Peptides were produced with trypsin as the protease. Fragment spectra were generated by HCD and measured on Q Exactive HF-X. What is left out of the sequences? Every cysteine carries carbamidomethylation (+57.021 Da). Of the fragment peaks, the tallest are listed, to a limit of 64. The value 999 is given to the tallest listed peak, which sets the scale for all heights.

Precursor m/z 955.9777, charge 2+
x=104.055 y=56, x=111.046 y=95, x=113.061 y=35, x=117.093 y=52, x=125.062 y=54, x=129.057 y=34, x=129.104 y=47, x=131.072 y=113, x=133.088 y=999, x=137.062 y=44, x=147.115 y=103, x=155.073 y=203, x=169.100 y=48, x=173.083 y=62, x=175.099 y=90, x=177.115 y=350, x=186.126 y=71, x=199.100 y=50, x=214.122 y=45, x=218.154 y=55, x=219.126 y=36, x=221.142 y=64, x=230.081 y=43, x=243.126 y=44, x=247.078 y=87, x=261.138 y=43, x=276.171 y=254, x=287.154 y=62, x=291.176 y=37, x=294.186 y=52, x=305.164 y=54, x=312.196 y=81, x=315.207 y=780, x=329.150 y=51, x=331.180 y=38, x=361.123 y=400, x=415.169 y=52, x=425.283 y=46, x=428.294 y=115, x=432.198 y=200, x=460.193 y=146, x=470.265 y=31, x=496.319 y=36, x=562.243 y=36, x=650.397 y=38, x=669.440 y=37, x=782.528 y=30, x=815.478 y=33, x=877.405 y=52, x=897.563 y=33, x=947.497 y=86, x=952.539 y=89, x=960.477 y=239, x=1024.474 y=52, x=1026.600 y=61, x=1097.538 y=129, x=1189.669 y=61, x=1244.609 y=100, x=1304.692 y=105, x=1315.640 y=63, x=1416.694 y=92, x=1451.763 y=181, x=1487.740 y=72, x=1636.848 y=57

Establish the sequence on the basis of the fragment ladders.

Precursor m/z 955.9777, charge 2+, neutral mass 1909.941 Da.

y series read C-terminus first; origin at water plus a proton (19.018):
y1 147.115: +128.097 = K
y2 218.154: +71.039 = A
y3 315.207: +97.053 = P
y4 428.294: +113.087 = L/I
y6 669.440: +241.146 = maybe L/I + Q; order not shown
y7 782.528: +113.088 = L/I
y8 897.563: +115.035 = D
y9 1026.600: +129.037 = E
y10 1189.669: +163.069 = Y
y11 1304.692: +115.023 = D
y12 1451.763: +147.071 = F
The gap from the last y ion to the whole peptide (MH+) is 459.19, which corresponds to a gap, left open

b series, read from the N-terminus, starting from a proton (1.007):
b2 247.078: +246.071 = maybe D + M; order not shown
b3 361.123: +114.045 = N
b4 460.193: +99.070 = V

Sequence with mass gaps: (246.071 Da)NVFDYEDL(241.146 Da)LPAK. L = Leu or Ile.

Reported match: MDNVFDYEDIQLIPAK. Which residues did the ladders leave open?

Gap 246.071 -> MD (246.067)
Gap 241.146 -> QL (241.143)
Its calculated mass is 1909.913 Da, and the precursor gives 1909.941.

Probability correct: 0.99
Annotated peaks: Imm-M 104.055, y1-H2O+ 129.104, y1+ 147.115, y2+ 218.154, b2+ 247.078, y3+ 315.207, DNV internal 329.150, b3+ 361.123, y4+ 428.294, a4+ 432.198, b4+ 460.193, DIQL internal 470.265, y6+ 669.440, y7+ 782.528, y8+ 897.563, y9+ 1026.600, y10+ 1189.669, y11+ 1304.692, y12+ 1451.763